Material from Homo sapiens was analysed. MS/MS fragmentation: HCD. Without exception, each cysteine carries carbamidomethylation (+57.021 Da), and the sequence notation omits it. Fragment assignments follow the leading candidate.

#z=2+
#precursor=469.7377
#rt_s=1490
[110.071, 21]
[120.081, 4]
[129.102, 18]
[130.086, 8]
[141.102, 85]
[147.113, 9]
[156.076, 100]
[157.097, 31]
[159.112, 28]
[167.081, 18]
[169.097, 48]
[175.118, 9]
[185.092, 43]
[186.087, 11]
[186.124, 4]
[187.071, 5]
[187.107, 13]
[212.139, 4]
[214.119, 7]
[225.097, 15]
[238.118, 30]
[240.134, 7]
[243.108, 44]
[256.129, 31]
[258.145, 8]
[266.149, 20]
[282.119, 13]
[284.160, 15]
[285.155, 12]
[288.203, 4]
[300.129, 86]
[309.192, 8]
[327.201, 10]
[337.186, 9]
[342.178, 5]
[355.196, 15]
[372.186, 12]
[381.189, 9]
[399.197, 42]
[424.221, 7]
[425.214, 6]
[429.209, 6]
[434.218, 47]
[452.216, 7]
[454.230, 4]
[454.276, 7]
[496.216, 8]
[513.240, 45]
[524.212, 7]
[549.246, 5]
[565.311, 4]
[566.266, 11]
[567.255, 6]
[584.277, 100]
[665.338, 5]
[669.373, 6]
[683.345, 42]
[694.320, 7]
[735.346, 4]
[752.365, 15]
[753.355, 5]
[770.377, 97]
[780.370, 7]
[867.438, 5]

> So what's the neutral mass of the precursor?
With 1.00728 as the proton mass, (m/z − 1.00728) × 2 = 937.461 Da.

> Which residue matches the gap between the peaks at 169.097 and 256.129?
The gap equals 87.032 and corresponds to serine (S), which has a residue mass of 87.032.

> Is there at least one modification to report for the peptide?
Nope.

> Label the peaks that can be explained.
156.08 y1 | 243.11 y2 | 300.13 y3 | 399.20 y4 | 513.24 y5 | 584.28 y6 | 683.35 y7 | 342.18 y7(2+) | 770.38 y8 | 867.44 y9 | 434.22 y9(2+) | 169.10 b2 | 256.13 b3 | 355.20 b4 | 225.10 y2-H2O | 282.12 y3-H2O | 381.19 y4-H2O | 496.22 y5-NH3 | 566.27 y6-H2O | 567.26 y6-NH3 | 665.34 y7-H2O | 752.37 y8-H2O | 753.36 y8-NH3 | 425.21 y9-H2O(2+) | 238.12 b3-H2O | 337.19 b4-H2O | 141.10 a2 | 327.20 a4 | 129.10 int(VG-CO) | 157.10 int(VG) | 159.11 int(SV-CO) | 167.08 int(PS-H2O) | 185.09 int(PS) | 186.09 int(AN) | 186.12 int(NV-CO) | 187.11 int(SV) | 214.12 int(NV) | 240.13 int(SVA-H2O) | 258.15 int(SVA) | 266.15 int(PSV-H2O) | 284.16 int(PSV) | 285.16 int(VAN) | 372.19 int(SVAN) | 110.07 immonium H

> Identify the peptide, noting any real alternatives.
1. APSVANVGSH (99%)